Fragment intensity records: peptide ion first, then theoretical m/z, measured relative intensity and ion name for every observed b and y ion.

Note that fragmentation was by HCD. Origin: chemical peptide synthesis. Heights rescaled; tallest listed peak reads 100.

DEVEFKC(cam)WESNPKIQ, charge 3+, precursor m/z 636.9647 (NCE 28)
> 147.076 37 y1
> 243.158 5 y4²⁺
> 245.077 100 b2
> 260.160 18 y2
> 343.695 2 y6²⁺
> 344.145 20 b3
> 388.255 5 y3
> 473.188 10 b4
> 485.308 59 y4
> 581.271 2 y9²⁺
> 599.351 11 y5
> 620.256 2 b5
> 645.319 13 y10²⁺
> 686.383 28 y6
> 712.793 2 b11²⁺
> 718.853 36 y11²⁺
> 783.375 45 y12²⁺
> 815.426 11 y7
> 832.909 46 y13²⁺
> 881.909 3 b14²⁺
> 908.382 9 b7
> 1001.505 6 y8
> 1094.461 6 b8
> 1161.536 8 y9

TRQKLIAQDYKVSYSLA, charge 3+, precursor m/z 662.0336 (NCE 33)
> 203.139 100 y2
> 258.156 12 b2
> 314.200 31 b5²⁺
> 370.742 24 b6²⁺
> 386.215 10 b3
> 406.261 17 b7²⁺
> 514.310 42 b4
> 527.804 49 b9²⁺
> 609.336 67 b10²⁺
> 627.394 48 b5
> 673.383 50 b11²⁺
> 722.917 45 b12²⁺
> 740.478 63 b6
> 766.433 57 b13²⁺
> 767.430 20 y7
> 811.515 30 b7
> 891.481 45 b15²⁺
> 939.573 18 b8
> 1054.600 39 b9
> 1217.664 14 b10

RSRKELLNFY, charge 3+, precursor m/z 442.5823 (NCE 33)
> 182.081 37 y1
> 264.672 2 b4²⁺
> 329.150 6 y2
> 329.193 5 b5²⁺
> 385.735 5 b6²⁺
> 400.242 2 b3
> 442.277 14 b7²⁺
> 499.299 100 b8²⁺
> 541.803 3 y8²⁺
> 572.833 25 b9²⁺
> 770.463 2 b6
> 997.590 2 b8

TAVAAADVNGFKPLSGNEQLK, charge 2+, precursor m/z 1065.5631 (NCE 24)
> 260.197 7 y2
> 272.160 17 b3
> 343.198 14 b4
> 388.255 9 y3
> 414.235 21 b5
> 485.272 13 b6
> 517.298 5 y4
> 600.299 36 b7
> 688.362 9 y6
> 699.367 27 b8
> 765.917 12 y14²⁺
> 775.394 17 y7
> 813.410 5 b9
> 823.431 14 y15²⁺
> 870.432 10 b10
> 894.468 16 y17²⁺
> 929.987 26 y18²⁺
> 935.968 7 b19²⁺
> 979.521 15 y19²⁺
> 985.531 100 y9
> 992.510 5 b20²⁺
> 1017.500 28 b11
> 1113.626 27 y10
> 1145.595 18 b12
> 1260.695 10 y11
> 1317.716 31 y12
> 1355.732 7 b14
> 1431.759 38 y13
> 1530.828 17 y14
> 1645.854 18 y15
> 1716.891 8 y16
> 1787.929 7 y17

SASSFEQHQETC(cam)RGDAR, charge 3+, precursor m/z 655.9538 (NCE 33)
> 159.076 55 b2
> 175.119 4 y1
> 246.108 11 b3
> 246.156 100 y2
> 418.196 15 y7²⁺
> 546.746 18 y9²⁺
> 615.276 43 y10²⁺
> 679.305 30 y11²⁺
> 743.826 46 y12²⁺
> 817.360 46 y13²⁺
> 835.384 5 y7
> 860.853 72 b15²⁺
> 860.876 72 y14²⁺
> 904.392 78 y15²⁺